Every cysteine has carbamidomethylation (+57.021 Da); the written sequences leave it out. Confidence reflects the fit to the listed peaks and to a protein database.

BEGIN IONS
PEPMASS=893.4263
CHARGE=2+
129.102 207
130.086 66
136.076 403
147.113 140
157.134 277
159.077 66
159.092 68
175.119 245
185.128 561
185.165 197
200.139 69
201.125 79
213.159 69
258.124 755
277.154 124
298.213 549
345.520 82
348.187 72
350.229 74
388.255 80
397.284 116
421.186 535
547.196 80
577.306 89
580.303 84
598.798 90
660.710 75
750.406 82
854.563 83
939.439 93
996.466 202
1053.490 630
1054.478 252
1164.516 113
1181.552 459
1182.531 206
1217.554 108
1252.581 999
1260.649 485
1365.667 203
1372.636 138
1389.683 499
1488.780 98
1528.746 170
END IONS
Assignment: AWYLAQGGTEEELYR (secure)
Mods: none
Formula: C81H116N20O26
Mass error: +0.6 ppm
Backbone bonds with an ion: 9 of 14
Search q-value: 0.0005
Source protein: Glucose-6-phosphate isomerase (pgi, Q9HV67)
Residues whose order the peaks leave open: A1-W2, T9-E11, E12-Y14
Peak labels: 136.08 imm(Y), 157.13 internal-LA-CO, 159.08 internal-GT, 159.09 imm(W), 175.12 y1, 185.13 internal-LA, 258.12 b2, 277.15 internal-YL, 421.19 b3, 580.30 y4, 939.44 y7, 996.47 y8, 1053.49 y9, 1164.52 y10-NH3, 1181.55 y10, 1252.58 y11, 1365.67 y12, 1528.75 y13

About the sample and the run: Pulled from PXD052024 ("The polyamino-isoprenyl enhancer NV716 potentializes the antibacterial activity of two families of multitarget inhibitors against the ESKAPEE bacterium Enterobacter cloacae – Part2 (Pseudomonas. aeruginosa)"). This sample is of Pseudomonas aeruginosa BWHPSA046 origin. Recorded for this sample: strain: PAO1; material: total cell lysate; extract: streptavidin enrichment of desthiobiotin-clicked proteins. Digestion: trypsin. Data were collected on Q Exactive Plus. These are deconvoluted peaks, so an ion of higher charge, the precursor included, can appear at its 1+ m/z.